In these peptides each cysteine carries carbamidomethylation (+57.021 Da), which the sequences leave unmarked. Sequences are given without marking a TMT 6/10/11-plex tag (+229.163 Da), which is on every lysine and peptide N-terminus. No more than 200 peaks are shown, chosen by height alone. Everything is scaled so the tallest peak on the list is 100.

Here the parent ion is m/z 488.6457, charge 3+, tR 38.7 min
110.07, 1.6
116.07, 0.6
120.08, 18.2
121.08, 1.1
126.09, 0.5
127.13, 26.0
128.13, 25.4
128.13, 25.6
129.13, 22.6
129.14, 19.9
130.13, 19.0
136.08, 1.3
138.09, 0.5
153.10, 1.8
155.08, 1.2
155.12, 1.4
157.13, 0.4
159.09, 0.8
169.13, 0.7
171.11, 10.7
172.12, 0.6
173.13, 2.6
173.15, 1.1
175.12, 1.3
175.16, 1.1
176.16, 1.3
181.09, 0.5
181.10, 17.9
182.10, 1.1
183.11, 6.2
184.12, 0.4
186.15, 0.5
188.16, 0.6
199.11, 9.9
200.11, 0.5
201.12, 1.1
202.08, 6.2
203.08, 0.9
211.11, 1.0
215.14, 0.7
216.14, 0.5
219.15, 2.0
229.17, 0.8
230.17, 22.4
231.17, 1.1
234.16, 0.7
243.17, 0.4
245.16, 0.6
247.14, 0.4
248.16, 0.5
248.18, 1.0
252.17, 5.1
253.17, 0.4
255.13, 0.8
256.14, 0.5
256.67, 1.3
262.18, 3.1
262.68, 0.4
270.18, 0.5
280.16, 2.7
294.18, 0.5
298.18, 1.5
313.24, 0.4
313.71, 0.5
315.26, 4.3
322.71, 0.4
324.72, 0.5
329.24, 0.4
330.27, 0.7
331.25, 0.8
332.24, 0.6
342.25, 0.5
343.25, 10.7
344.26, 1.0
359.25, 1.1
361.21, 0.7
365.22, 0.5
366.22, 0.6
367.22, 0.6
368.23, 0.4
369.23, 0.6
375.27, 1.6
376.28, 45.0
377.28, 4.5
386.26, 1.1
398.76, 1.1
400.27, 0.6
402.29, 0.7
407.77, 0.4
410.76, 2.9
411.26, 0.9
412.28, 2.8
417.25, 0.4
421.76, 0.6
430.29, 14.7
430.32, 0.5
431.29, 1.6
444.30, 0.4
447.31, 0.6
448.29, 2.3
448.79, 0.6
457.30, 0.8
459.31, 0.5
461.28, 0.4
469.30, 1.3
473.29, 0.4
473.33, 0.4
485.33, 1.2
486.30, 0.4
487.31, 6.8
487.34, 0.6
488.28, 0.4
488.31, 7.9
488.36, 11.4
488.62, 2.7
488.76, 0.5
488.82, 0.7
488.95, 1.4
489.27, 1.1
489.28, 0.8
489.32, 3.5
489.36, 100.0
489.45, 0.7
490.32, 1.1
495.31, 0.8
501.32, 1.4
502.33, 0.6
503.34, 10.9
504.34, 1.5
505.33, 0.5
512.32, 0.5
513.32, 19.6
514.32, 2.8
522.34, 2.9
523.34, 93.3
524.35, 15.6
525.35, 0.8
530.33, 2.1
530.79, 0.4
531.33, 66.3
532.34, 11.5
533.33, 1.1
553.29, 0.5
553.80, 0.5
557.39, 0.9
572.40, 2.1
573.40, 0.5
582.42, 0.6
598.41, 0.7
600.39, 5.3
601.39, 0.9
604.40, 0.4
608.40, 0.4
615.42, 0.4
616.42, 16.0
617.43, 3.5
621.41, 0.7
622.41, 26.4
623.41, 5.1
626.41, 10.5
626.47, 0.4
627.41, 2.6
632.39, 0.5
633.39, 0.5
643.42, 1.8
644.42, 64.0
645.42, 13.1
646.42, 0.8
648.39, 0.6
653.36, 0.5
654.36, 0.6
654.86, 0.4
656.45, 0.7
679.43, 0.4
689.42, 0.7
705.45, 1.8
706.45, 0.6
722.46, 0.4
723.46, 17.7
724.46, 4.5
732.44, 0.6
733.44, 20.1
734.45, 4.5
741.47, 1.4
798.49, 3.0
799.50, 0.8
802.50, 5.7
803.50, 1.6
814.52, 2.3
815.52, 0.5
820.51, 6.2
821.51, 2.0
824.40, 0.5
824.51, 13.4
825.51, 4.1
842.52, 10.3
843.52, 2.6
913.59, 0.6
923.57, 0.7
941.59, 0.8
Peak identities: y_2 at 523.34, b_3 at 531.33, b_4 at 644.42, y_1 at 376.28, y_3 at 622.41, tag reporter at 127.13, tag reporter at 128.13, tag reporter at 128.13, tag reporter at 129.13, cleaved tag at 230.17, tag reporter at 129.14, b_3-H2O at 513.32, tag reporter at 130.13, imm. F at 120.08, int(PT-H2O) at 181.10, y_4 at 723.46, a_4 at 616.42, y_2 M+1 at 524.35, b_2 at 430.29, b_6-H2O at 824.51, b_4 M+1 at 645.42, b_3 M+1 at 532.34, a_3 at 503.34, int(PT-CO) at 171.11, b_1 at 343.25, b_4-H2O at 626.41, b_6 at 842.52, int(PT) at 199.11, y_5 at 820.51, int(TV-H2O) at 183.11, y_5-H2O at 802.50, y_3 M+1 at 623.41, y_4 M+1 at 724.46, y_1 M+1 at 377.28, a_1 at 315.26, b_6-H2O M+1 at 825.51, a_4 M+1 at 617.43, y_2++ at 262.18, y_5++ at 410.76, b_3-H2O M+1 at 514.32, b_2-H2O at 412.28, int(PTV-H2O) at 280.16, b_4-H2O M+1 at 627.41, b_6 M+1 at 843.52, int(TV-CO) at 173.13, a_6 at 814.52, y_5 M+1 at 821.51, int(VF-CO) at 219.15, y_4-H2O at 705.45, b_2 M+1 at 431.29, y_5-H2O M+1 at 803.50, int(PTV) at 298.18, a_3 M+1 at 504.34, b_5 at 741.47, cleaved tag M+1 at 231.17, imm. F M+1 at 121.08, int(PT-H2O) M+1 at 182.10, y_1-NH3 at 359.25, int(TV) at 201.12, b_1 M+1 at 344.26, int(LPTV) at 411.26, b_4 M+2 at 646.42, b_7 at 941.59, y_2 M+2 at 525.35, a_2 at 402.29, b_7-H2O at 923.57, int(TL) at 215.14, int(PT-CO) M+1 at 172.12, y_4-H2O M+1 at 706.45, a_7 at 913.59, y_2-H2O at 505.33, int(PT) M+1 at 200.11, a_6 M+1 at 815.52, int(VF) at 247.14, int(TV-H2O) M+1 at 184.12, y_2++ M+1 at 262.68, y_3-H2O at 604.40
First choice: ISTLPTVFK
Conf.: near certain
Error: -0.8 ppm
From protein: acetyl-CoA C-acetyltransferase (EU348_02640, A0A411DIA1)
Protein positions: 227-235
Observed mass: 1462.915 Da

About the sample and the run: Organism: Chryseobacterium sp. P567. Sample details: strain: WX1; material: cells; time: 24 h; medium: doxycycline degradation medium. Cleaved with trypsin. Fragmentation by HCD; spectra measured on Orbitrap Exploris 480.